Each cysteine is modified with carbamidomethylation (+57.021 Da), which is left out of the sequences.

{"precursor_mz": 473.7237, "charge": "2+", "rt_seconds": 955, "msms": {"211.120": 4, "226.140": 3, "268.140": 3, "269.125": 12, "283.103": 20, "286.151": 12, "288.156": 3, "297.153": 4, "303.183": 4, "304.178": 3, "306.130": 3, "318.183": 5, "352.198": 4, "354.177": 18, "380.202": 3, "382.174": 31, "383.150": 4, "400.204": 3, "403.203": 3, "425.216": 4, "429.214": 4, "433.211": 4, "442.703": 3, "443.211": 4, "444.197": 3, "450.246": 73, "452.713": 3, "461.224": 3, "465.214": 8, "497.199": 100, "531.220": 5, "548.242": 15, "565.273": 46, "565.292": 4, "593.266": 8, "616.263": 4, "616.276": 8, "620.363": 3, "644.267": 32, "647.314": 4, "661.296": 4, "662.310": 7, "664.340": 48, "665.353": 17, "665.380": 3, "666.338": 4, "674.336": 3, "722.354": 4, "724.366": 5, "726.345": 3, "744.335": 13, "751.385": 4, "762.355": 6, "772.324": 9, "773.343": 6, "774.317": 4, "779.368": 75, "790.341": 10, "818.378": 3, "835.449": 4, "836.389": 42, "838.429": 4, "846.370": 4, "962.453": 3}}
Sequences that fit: no confident match

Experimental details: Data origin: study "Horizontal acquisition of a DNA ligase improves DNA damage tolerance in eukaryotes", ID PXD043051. Sample source (organism): Adineta vaga. Sample details: material: whole animal soluble protein extract. Cleavage enzyme: trypsin. Spectra from timsTOF Pro.